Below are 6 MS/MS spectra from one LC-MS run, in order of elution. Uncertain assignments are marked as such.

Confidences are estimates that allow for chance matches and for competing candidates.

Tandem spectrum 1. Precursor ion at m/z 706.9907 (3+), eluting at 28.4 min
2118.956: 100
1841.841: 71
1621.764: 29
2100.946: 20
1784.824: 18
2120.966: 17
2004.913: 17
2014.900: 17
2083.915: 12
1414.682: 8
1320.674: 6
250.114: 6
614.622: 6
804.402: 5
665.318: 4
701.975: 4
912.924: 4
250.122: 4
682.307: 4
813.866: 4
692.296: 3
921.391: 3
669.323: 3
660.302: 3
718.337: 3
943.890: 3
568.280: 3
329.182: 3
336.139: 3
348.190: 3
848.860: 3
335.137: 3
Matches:
1. NYGYGEDGKH[Carbamidomethyl]HETNLEAK, 20%
2. NYGYGEDGKHH[Carbamidomethyl]ETNLEAK, 20%
3. something unlisted, 60%
Ion assignments for the first candidate: 250.122 -> a2, 329.182 -> y3-18, 335.137 -> b3, 568.280 -> y9^2, 614.622 -> y16^3, 804.402 -> y7, 912.924 -> y16-17^2, 1320.674 -> y11, 1621.764 -> y14, 1784.824 -> y15, 1841.841 -> y16, 2004.913 -> y17, 2118.956 -> parent

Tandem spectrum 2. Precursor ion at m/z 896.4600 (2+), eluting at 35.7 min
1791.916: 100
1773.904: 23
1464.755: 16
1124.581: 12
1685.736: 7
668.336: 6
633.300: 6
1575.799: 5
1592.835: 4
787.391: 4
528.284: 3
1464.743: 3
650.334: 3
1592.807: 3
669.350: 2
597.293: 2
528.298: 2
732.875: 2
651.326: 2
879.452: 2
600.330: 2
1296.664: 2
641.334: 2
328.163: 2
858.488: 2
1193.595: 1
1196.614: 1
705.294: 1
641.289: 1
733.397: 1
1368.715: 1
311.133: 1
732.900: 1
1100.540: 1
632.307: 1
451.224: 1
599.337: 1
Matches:
1. QAQPATAPNATAAAPNAAR, 90%
Ion assignments: 311.133 -> b3-17, 328.163 -> b3, 528.284 -> y5, 597.293 -> b6, 599.337 -> y6, 650.334 -> b7-18, 668.336 -> b7, 732.875 -> y16^2, 1124.581 -> y12, 1193.595 -> b13, 1296.664 -> y14, 1464.755 -> y16, 1575.799 -> y17-17, 1592.807 -> y17, 1791.916 -> parent

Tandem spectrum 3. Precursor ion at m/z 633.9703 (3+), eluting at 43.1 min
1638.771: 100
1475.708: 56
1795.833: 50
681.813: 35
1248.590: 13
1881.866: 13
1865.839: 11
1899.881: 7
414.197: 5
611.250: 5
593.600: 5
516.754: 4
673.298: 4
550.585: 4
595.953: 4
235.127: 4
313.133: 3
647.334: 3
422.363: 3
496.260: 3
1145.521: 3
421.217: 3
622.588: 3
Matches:
1. NFYINTDNRN[Deamidated]GTASPSK, 80%
2. NFYINTDN[Deamidated]RNGTASPSK, 10%
Ion assignments for the first candidate: 516.754 -> y10^2, 595.953 -> y16^3, 647.334 -> y7, 673.298 -> y13-17^2, 681.813 -> y13^2, 1248.590 -> y12, 1475.708 -> y14, 1638.771 -> y15, 1899.881 -> parent

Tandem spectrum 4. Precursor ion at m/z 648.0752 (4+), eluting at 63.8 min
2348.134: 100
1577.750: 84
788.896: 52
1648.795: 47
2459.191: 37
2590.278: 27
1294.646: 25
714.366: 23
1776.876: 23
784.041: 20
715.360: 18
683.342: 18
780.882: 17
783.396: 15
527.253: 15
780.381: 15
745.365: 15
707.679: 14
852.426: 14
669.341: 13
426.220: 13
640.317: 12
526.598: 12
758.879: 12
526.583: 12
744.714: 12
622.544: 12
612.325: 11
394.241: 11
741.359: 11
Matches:
1. LQDLDDIKAPDGVDIEHN[Deamidated]DAPGLK, 80%
2. something unlisted, 20%
Ion assignments: 526.583 -> y15^3, 683.342 -> y13^2, 715.360 -> y7, 780.381 -> y15-18^2, 780.882 -> y15-18^2 13C, 852.426 -> y8, 1577.750 -> y15, 1648.795 -> y16, 1776.876 -> y17, 2348.134 -> y22, 2459.191 -> y23-17

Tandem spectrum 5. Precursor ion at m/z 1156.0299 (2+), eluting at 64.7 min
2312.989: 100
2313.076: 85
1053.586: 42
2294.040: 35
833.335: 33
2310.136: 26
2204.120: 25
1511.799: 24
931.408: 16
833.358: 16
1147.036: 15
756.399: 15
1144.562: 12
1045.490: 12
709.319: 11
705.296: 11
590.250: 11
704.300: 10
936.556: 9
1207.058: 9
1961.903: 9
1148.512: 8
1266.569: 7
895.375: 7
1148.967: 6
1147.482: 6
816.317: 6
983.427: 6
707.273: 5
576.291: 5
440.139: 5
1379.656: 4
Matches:
1. SYVLMDGESGQVLVENN[Deamidated]GDQR, 80%
2. something unlisted, 20%
Ion assignments: 576.291 -> b5-18, 590.250 -> y5, 704.300 -> y6, 709.319 -> b6, 816.317 -> y7-17, 833.335 -> y7, 895.375 -> b8, 1045.490 -> y9, 1144.562 -> y10, 1147.036 -> parent-18^2, 1266.569 -> b12, 1379.656 -> b13, 1961.903 -> y18

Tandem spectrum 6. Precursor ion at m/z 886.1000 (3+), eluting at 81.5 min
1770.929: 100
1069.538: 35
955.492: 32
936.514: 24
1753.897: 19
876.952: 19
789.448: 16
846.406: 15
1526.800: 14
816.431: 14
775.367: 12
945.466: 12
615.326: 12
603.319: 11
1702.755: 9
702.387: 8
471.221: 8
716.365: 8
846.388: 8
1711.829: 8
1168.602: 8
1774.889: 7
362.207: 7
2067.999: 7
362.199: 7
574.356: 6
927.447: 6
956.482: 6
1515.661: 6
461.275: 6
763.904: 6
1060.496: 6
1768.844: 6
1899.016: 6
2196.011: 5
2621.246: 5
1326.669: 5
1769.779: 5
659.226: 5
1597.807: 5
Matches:
1. FVEDVNAAVDGSTDGGSVFSQLVQSK, 90%
Ion assignments: 362.207 -> y3, 461.275 -> y4, 574.356 -> y5, 775.367 -> b7, 789.448 -> y7, 846.406 -> b8, 927.447 -> b9-18, 936.514 -> y8, 945.466 -> b9, 1060.496 -> b10, 1702.755 -> b18-18, 1711.829 -> y17, 2196.011 -> b22

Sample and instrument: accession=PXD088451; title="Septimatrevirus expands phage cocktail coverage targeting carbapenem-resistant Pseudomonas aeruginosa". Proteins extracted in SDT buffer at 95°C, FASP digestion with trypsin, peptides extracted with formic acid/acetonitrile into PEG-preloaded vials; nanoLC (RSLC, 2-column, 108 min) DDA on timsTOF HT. Proteolysis: trypsin. Data were collected on timsTOF HT.